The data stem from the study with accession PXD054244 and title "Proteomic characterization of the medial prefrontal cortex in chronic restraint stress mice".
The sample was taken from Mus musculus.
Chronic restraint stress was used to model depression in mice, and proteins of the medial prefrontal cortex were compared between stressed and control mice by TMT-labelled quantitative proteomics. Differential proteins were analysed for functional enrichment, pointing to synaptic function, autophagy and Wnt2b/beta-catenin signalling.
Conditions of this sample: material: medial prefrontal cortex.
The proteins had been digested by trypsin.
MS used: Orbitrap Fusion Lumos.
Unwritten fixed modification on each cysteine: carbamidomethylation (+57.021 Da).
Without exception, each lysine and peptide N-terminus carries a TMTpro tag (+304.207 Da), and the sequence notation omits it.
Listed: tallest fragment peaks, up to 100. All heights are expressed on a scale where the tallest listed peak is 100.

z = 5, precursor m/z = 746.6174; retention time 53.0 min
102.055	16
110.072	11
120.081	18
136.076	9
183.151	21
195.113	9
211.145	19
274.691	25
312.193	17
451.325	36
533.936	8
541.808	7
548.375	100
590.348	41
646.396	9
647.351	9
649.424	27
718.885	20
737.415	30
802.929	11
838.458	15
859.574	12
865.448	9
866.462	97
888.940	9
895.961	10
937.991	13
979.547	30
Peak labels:
y_1+: 451.325
y_2+: 548.375
y_2++: 274.691
y_3+: 649.424
b_3+: 590.348
b_4+: 737.415
b_5+: 866.462
b_6+: 979.547
int. IP-CO: 183.151
int. PP: 195.113
int. IP: 211.145
int. TPL: 312.193
immonium E: 102.055
immonium H: 110.072
immonium F: 120.081
ID: GLDFEIPPPSPPLNLHELSGPAEGTPLTPK
Confidence: fairly confident, 90%
Mods: only the fixed ones
Calculated mass: 3728.0322 Da
Precursor error: +4.9 ppm
Intensity explained: 78%
Bonds covered: 7 of 29
Protein match: SRC kinase signaling inhibitor 1 (Srcin1, Q9QWI6)
Taxon: Mus musculus
Precursor neutral mass: 3728.051 Da
Order not shown by the fragments: G1-D3, P7-L27